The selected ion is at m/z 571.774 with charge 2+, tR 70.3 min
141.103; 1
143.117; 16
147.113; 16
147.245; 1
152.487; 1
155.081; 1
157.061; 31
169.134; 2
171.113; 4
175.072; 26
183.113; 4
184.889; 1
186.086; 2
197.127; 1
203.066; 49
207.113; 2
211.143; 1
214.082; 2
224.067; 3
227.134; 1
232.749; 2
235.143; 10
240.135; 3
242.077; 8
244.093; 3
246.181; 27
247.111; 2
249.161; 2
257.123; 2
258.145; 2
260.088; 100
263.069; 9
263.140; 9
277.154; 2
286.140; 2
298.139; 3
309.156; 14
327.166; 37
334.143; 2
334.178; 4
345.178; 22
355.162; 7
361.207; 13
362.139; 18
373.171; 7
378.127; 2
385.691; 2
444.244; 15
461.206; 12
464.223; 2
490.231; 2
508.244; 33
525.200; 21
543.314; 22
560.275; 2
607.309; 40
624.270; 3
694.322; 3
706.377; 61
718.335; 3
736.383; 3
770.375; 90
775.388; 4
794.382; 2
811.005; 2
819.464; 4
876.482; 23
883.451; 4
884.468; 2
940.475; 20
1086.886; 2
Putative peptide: SDGLYVM[Oxidation]DVK
ID confidence: 99%
PTMs: oxidation on M7
Molecular formula: C49H79N11O18S
Share of listed intensity explained: 82%
Order not shown by the fragments: S1-D2
Assigned peaks: 143.12 [internal GL-CO], 147.11 [y1], 171.11 [internal GL], 175.07 [a2], 203.07 [b2], 235.14 [internal YV-CO], 242.08 [b3-H2O], 246.18 [y2], 247.11 [internal VM[Oxidation]], 249.16 [internal LY-CO], 260.09 [b3], 263.07 [internal M[Oxidation]D], 263.14 [internal YV], 277.15 [internal LY], 286.14 [internal DGL], 334.18 [internal GLY], 345.18 [a4], 355.16 [b4-H2O], 361.21 [y3], 362.14 [internal VM[Oxidation]D], 373.17 [b4], 385.69 [y6(2+)], 444.24 [y4-CH4SO], 461.21 [internal VM[Oxidation]DV], 490.23 [y4-H2O], 508.24 [y4], 525.20 [internal YVM[Oxidation]D], 543.31 [y5-CH4SO], 607.31 [y5], 706.38 [y6-CH4SO], 718.34 [b7-CH4SO], 770.38 [y6], 819.46 [y7-CH4SO], 876.48 [y8-CH4SO], 883.45 [y7], 940.48 [y8]

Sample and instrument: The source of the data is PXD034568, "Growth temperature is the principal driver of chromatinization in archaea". Conditions of this sample: organism: Methanomassiliicoccus luminyensis; strain: DSM 25720; material: cells; extract: whole cell extract; time: 10 days growth. The proteins were cleaved with trypsin. How were the spectra acquired? On Q Exactive, using HCD.